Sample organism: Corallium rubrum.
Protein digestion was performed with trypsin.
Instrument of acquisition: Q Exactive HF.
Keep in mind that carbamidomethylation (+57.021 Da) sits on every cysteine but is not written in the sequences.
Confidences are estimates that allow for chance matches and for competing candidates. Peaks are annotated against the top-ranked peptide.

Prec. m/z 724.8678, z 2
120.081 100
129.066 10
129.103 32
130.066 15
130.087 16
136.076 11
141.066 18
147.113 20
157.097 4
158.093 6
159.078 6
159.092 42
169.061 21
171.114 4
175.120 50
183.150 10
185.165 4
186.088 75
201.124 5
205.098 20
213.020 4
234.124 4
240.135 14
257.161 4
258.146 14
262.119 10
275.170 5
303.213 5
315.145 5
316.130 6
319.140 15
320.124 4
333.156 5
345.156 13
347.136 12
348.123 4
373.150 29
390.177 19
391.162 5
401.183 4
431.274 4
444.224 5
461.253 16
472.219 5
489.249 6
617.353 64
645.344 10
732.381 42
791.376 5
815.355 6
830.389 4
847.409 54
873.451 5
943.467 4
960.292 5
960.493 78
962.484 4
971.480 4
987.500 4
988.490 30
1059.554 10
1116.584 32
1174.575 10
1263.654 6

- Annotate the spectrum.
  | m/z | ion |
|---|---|
| 175.120 | y1 +R |
| 303.213 | y2 +K |
| 431.274 | y3 +Q |
| 617.353 | y4 +W |
| 732.381 | y5 +D |
| 847.409 | y6 +N[Deamidated] |
| 960.493 | y7 +L |
| 1059.554 | y8 +V |
| 1116.584 | y9 +G |
| 1263.654 | y10 +F |
| 186.088 | b2 +AN |
| 333.156 | b3 +F |
| 390.177 | b4 +G |
| 489.249 | b5 +V |
| 830.389 | y6-NH3 |
| 943.467 | y7-NH3 |
| 169.061 | b2-NH3 |
| 315.145 | b3-H2O |
| 316.130 | b3-NH3 |
| 373.150 | b4-NH3 |
| 472.219 | b5-NH3 |
| 815.355 | b8-NH3 |
| 158.093 | a2 |
| 461.253 | a5 |
| 129.103 | GV-CO internal |
| 157.097 | GV internal |
| 205.098 | FG internal |
| 234.124 | NF-CO internal |
| 257.161 | QK internal |
| 262.119 | NF internal |
| 319.140 | NFG internal |
| 120.081 | immonium F |
| 159.092 | immonium W |

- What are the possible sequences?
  {"ANFGVLN[Deamidated]DWQKR": "99%"}

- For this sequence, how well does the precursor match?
  m/z calculated: 724.8677. Resulting error: +0.2 ppm.

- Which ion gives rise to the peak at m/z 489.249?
  That peak, m/z 489.249, is b5: the first 5 residues (ANFGV), charge 1+.

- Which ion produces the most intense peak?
  The ion immonium F accounts for m/z 120.081: the immonium ion of phenylalanine.